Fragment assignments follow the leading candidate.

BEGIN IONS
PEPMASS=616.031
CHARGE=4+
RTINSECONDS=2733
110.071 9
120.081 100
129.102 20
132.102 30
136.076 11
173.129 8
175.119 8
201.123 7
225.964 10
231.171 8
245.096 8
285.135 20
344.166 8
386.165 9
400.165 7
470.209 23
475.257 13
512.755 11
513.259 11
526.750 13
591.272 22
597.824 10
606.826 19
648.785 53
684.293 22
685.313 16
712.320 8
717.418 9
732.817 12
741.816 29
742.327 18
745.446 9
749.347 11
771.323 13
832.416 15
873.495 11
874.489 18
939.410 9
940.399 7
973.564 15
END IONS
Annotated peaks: 132.102 = y1 | 231.171 = y2 | 475.257 = y4 | 832.416 = y7 | 285.135 = b2 | 400.165 = b3 | 684.293 = b5 | 771.323 = b6 | 386.165 = b6++ | 939.410 = b8 | 470.209 = b8++ | 526.750 = b9++ | 591.272 = b10++ | 648.785 = b11++ | 741.816 = b13++ | 732.817 = b13-H2O++ | 245.096 = int(PM[+15.9949]) | 344.166 = int(PM[+15.9949]V) | 110.071 = immonium H | 120.081 = immonium F
Interpretation: FHDFHSPALEDADFDNKPM[+15.9949]VL 90%; FHDFHSPALEDADFDNKP[+15.9949]MVL 5%
Mods: oxidation on M19; Formula: C111H157N27O35S; Theoretical neutral mass: 2460.1056 Da; Cleavages seen: 13 of 20; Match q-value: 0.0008; Precursor neutral mass: 2460.095 Da

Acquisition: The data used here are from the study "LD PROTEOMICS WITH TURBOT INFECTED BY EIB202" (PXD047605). This sample is of Scophthalmus maximus origin. Recorded for this sample: material: liver lipid droplets; time: 48 hours post-injection; treatment: PBS injection (control). The digestion used trypsin. Fragmentation was carried out by HCD, with Q Exactive HF as the instrument.